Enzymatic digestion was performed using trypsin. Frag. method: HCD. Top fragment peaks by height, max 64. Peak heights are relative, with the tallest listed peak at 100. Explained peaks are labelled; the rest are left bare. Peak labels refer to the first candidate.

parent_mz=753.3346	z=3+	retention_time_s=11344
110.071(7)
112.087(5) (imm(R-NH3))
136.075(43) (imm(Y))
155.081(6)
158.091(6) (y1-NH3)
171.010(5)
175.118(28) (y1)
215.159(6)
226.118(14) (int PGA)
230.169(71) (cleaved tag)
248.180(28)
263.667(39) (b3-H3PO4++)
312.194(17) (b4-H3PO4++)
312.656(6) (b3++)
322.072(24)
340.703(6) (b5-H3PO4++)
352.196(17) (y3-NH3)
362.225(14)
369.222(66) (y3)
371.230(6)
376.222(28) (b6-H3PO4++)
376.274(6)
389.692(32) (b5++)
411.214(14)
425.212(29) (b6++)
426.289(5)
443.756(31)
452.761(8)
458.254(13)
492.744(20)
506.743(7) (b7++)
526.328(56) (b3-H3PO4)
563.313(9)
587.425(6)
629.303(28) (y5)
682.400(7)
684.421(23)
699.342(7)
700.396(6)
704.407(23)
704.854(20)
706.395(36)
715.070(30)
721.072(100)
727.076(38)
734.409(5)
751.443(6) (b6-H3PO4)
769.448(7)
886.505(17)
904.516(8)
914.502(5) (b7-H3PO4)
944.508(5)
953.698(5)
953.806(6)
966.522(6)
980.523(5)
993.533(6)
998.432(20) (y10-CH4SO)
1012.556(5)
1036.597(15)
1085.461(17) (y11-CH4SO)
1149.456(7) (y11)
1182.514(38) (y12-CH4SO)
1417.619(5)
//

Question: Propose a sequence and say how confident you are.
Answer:
1) [+229.1629]-RAS[+79.9663]PGAYPSGGGM[+15.9949]DMEPPR | 98%

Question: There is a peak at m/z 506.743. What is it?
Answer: The signal at m/z 506.743 corresponds to b7++, namely the first 7 residues (RASPGAY), charge 2+.

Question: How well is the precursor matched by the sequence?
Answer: The error is -1.8 ppm, given a calculated m/z of 753.3359.

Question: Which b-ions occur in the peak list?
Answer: b3, b5, b6 and b7.